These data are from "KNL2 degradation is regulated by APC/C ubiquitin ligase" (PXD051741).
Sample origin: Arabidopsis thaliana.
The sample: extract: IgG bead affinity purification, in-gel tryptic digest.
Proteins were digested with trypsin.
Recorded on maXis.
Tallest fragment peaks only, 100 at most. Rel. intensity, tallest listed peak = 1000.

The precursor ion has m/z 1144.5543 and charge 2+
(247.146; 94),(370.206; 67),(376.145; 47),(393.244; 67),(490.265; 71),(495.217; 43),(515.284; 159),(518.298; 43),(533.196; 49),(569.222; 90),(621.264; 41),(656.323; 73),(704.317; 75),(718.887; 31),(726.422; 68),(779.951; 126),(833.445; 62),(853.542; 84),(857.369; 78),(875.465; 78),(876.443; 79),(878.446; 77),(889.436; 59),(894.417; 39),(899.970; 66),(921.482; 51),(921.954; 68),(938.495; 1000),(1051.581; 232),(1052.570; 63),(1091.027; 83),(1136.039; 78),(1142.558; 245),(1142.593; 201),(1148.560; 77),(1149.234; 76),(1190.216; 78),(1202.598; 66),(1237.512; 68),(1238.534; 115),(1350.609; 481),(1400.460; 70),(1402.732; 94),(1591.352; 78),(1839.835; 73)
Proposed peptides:
#1 VFIMDNC(+57.02)EDIIPDYLGFVK (0.90)
Modifications: carbamidomethylation on C7; Explained intensity: 42%; Backbone bonds with an ion: 5 of 18; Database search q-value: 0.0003
Labelled peaks: 393.24 y3, 726.42 y6, 938.50 y8, 1051.58 y9, 247.15 b2, 1237.51 b10, 1350.61 b11, 921.48 y8-NH3, 1136.04 p-NH3²⁺